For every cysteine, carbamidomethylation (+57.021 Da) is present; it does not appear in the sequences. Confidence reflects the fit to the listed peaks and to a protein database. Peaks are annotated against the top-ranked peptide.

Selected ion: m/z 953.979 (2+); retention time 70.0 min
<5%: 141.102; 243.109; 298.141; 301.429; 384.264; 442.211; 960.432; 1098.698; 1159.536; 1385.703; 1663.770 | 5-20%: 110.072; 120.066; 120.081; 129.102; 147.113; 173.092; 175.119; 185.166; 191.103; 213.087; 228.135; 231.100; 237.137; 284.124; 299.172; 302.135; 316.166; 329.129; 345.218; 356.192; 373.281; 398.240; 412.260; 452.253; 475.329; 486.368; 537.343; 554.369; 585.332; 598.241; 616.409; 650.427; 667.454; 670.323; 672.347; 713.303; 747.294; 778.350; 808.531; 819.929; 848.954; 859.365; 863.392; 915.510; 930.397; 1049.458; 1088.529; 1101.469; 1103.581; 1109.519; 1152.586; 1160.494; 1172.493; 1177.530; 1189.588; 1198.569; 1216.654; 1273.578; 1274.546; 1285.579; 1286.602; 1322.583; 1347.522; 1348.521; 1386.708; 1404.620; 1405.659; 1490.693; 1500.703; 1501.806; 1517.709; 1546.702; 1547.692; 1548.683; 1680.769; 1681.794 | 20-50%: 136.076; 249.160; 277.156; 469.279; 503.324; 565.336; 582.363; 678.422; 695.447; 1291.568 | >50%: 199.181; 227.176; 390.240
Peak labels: 110.072 [immonium H], 120.066 [y1], 120.081 [immonium F], 136.076 [immonium Y], 173.092 [y2-H2O], 191.103 [y2], 199.181 [a2], 213.087 [TE-H2O internal], 227.176 [b2], 228.135 [LN internal], 231.100 [TE internal], 243.109 [NQ internal], 249.160 [IY-CO internal], 277.156 [IY internal], 302.135 [y3-H2O], 356.192 [LNQ internal], 390.240 [b3], 469.279 [LLNQ internal], 475.329 [a4], 503.324 [b4], 616.409 [b5], 863.392 [y8], 1049.458 [y10], 1160.494 [y11-NH3], 1177.530 [y11], 1274.546 [y12-NH3], 1291.568 [y12], 1500.703 [y14-NH3], 1517.709 [y14], 1663.770 [y15-NH3], 1680.769 [y15]
What it could be:
1) IIYLLNQGEHFGTTEAT (confident, 99%)
Modified residues: none
Monoisotopic mass: 1905.9472 Da
Share of listed intensity explained: 50%
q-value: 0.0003
Termini: one end was not made by the enzyme
Order not fixed by the main ion series: G8-E9, H10-E15

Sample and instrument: The biological source of the sample is Danio rerio. Experimental condition: material: gastrointestinal tract. Proteins were cut into peptides with trypsin. How were the spectra acquired? On Q Exactive HF, using HCD.